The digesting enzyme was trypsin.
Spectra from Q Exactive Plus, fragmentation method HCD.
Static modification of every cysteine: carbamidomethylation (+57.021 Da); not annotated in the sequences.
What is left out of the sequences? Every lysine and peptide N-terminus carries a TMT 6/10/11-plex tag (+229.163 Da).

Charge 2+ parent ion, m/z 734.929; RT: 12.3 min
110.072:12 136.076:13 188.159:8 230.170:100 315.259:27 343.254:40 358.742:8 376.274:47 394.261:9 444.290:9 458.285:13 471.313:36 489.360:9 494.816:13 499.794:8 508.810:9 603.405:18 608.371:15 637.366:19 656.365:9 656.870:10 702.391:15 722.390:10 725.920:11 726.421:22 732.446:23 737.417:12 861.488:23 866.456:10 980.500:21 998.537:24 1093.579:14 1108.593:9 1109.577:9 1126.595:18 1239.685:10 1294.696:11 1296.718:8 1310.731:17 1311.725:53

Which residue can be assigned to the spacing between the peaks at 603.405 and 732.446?
The gap amounts to 129.041; the matching residue is glutamate (E) at residue mass 129.043.

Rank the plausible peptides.
  IQHEENIK	firm, 99%

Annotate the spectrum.
imm. H = 110.07, cleaved tag = 230.17, a1 = 315.26, b1 = 343.25, y1 = 376.27, b2 = 471.31, y2 = 489.36, y3 = 603.41, b3 = 608.37, parent-H2O^2 = 725.92, parent-NH3^2 = 726.42, y4 = 732.45, b4 = 737.42, y5 = 861.49, b5 = 866.46, b6 = 980.50, b7 = 1093.58, y7-H2O = 1108.59, y7-NH3 = 1109.58, y7 = 1126.60

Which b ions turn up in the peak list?
b1, b2, b3, b4, b5, b6 and b7.

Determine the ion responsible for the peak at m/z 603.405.
mz=603.405; ion=y3; description=the last 3 residues (NIK), charge 1+

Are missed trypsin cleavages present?
Missed sites: 0.